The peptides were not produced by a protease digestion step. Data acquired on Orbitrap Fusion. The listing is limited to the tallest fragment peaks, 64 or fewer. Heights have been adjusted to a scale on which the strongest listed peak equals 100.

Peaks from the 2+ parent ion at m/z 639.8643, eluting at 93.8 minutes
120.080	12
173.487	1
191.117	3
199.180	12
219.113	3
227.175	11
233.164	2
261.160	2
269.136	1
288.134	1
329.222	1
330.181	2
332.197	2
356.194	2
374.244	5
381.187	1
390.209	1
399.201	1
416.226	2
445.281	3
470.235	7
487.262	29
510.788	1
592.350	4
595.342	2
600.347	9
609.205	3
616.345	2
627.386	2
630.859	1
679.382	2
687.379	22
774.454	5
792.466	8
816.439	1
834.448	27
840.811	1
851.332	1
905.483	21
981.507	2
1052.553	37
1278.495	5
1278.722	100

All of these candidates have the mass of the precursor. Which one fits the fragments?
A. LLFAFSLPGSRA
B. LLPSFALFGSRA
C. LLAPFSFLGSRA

LLFAFSLPGSRA, labeled A. b and y ions that find a matching peak: 14 for A, 4 for B and 5 for C.

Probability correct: 0.99
Labelled peaks: 120.080 is immonium F; 191.117 is int. FA-CO; 199.180 is a2; 219.113 is int. FA; 227.175 is b2; 233.164 is int. LF-CO; 261.160 is int. LF; 332.197 is int. LFA; 374.244 is b3; 390.209 is y4; 445.281 is b4; 470.235 is y5-NH3; 487.262 is y5; 592.350 is b5; 595.342 is b11++; 600.347 is y6; 630.859 is p-H2O++; 679.382 is b6; 687.379 is y7; 774.454 is b7-H2O; 792.466 is b7; 816.439 is y8-H2O; 834.448 is y8; 905.483 is y9; 1052.553 is y10; 1278.722 is p